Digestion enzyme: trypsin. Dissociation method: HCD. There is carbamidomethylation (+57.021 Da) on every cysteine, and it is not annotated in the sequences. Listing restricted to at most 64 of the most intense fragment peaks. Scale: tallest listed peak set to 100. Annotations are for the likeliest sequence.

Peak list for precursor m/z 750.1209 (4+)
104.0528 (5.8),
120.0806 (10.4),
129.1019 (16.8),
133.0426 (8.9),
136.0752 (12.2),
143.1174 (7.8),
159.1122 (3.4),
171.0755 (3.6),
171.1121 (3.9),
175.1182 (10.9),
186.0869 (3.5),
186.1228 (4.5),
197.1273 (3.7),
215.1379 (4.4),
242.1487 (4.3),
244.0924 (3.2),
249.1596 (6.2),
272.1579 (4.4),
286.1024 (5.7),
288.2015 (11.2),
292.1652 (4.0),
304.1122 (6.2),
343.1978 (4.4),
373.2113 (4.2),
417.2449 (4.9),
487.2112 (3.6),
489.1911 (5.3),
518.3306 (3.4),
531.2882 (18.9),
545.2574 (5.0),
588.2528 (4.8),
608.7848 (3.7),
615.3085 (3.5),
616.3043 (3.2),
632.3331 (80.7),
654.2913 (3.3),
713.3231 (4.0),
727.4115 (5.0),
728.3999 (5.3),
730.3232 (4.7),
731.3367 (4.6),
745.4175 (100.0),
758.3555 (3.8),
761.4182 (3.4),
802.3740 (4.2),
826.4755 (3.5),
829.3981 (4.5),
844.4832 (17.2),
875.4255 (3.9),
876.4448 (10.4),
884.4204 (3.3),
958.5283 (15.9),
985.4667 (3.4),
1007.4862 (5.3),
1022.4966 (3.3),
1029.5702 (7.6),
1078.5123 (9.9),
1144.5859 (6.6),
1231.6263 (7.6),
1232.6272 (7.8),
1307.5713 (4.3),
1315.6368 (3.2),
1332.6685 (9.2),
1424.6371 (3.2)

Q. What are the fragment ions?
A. 175.1182 -> y1, 288.2015 -> y2, 417.2449 -> y3, 531.2882 -> y4, 632.3331 -> y5, 745.4175 -> y6, 373.2113 -> y6(2+), 844.4832 -> y7, 958.5283 -> y8, 1029.5702 -> y9, 1144.5859 -> y10, 1231.6263 -> y11, 1332.6685 -> y12, 518.3306 -> b4, 761.4182 -> b6, 876.4448 -> b7, 1007.4862 -> b8, 1078.5123 -> b9, 1424.6371 -> b12, 615.3085 -> y5-17, 727.4115 -> y6-18, 728.3999 -> y6-17, 826.4755 -> y7-18, 1315.6368 -> y12-17, 1307.5713 -> b11-18, 654.2913 -> b11-18(2+), 249.1596 -> a2, 143.1174 -> internal-VA-28, 171.1121 -> internal-VA, 186.0869 -> internal-AN, 197.1273 -> internal-IT-18, 215.1379 -> internal-IT, 242.1487 -> internal-AGI, 244.0924 -> internal-NE, 272.1579 -> internal-GIT, 286.1024 -> internal-TSD-18, 292.1652 -> internal-YK, 304.1122 -> internal-TSD, 343.1978 -> internal-AGIT, 104.0528 -> immonium M, 133.0426 -> immonium C(cam), 136.0752 -> immonium Y, 1232.6272 -> y11 isotope

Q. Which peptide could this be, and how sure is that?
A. IYKLNEDMACSVAGITSDANVLTNELR (99%)

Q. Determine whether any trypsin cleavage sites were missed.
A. The enzyme failed to cut after K3, giving a count of 1.